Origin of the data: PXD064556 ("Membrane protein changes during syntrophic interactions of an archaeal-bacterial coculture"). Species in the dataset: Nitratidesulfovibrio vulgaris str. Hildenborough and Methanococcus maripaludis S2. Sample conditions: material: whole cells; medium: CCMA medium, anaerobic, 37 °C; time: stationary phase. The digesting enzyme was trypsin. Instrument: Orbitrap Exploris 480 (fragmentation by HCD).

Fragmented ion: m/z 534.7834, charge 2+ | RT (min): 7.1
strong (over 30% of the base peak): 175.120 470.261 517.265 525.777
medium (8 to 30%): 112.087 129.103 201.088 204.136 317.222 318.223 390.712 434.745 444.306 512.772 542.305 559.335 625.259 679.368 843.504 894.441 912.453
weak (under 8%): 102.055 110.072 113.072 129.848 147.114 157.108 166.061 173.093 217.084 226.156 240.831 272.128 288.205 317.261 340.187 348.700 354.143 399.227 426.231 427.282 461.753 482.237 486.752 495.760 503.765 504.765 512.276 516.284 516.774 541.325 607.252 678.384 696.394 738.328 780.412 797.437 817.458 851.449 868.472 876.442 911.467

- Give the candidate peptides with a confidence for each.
  EAATHDLRR
ID confidence: 0.99

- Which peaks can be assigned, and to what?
  102.055 = a1 | 110.072 = imm H | 112.087 = imm R-NH3 | 157.108 = y1-H2O | 173.093 = a2 | 175.120 = y1 | 201.088 = b2 | 272.128 = b3 | 340.187 = y5-NH3++ | 348.700 = y5++ | 354.143 = int. THD | 390.712 = y6-NH3++ | 399.227 = y6++ | 426.231 = y7-NH3++ | 427.282 = y3-NH3 | 434.745 = y7++ | 444.306 = y3 | 461.753 = y8-NH3++ | 470.261 = y8++ | 525.777 = precursor-H2O++ | 541.325 = y4-H2O | 542.305 = y4-NH3 | 559.335 = y4 | 607.252 = b6-H2O | 625.259 = b6 | 678.384 = y5-H2O | 679.368 = y5-NH3 | 696.394 = y5 | 780.412 = y6-NH3 | 797.437 = y6 | 851.449 = y7-NH3 | 868.472 = y7 | 876.442 = b8-H2O | 894.441 = b8

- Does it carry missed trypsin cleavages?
  Uncut after R8; total 1.

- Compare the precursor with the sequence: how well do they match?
  The m/z calculates to 534.7809, so the error is +4.7 ppm.